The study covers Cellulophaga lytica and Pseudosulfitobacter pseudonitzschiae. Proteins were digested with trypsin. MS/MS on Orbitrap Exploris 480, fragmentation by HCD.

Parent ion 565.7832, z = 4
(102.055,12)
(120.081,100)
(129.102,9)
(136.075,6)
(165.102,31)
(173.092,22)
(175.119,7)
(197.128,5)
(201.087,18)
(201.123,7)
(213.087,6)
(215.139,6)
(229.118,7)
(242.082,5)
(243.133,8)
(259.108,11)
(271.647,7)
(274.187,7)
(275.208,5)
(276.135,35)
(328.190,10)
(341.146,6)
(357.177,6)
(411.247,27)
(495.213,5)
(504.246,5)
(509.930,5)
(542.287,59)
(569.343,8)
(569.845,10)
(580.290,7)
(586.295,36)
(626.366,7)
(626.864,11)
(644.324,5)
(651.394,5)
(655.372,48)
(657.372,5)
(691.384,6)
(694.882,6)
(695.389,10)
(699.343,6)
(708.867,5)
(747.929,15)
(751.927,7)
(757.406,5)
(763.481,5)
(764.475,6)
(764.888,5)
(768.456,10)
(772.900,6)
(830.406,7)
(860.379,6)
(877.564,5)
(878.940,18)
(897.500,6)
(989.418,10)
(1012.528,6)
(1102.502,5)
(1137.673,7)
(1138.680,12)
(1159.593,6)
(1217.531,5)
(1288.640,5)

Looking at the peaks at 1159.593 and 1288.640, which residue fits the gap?
A gap of 129.047 fits glutamate (E), residue mass 129.043.

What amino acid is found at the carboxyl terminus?
Arginine (R)

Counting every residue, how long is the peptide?
Residues: 18.

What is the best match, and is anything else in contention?
FQLDPDQKEFDEIIMHVR, 0.99

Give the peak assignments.
102.06 -> imm. E, 120.08 -> imm. F, 175.12 -> y1, 201.12 -> int. LD-28, 213.09 -> int. DP, 215.14 -> int. EI-28, 229.12 -> int. LD, 243.13 -> int. EI, 259.11 -> b2-17, 271.65 -> y4^2, 274.19 -> y2, 276.14 -> b2, 328.19 -> y5^2, 341.15 -> int. PDQ, 357.18 -> int. QLD, 411.25 -> y3, 504.25 -> b4, 542.29 -> y4, 586.30 -> y14^3, 655.37 -> y5, 708.87 -> y11^2, 768.46 -> y6, 772.90 -> y12^2, 830.41 -> y13^2, 878.94 -> y14^2, 897.50 -> y7, 1012.53 -> y8, 1159.59 -> y9, 1288.64 -> y10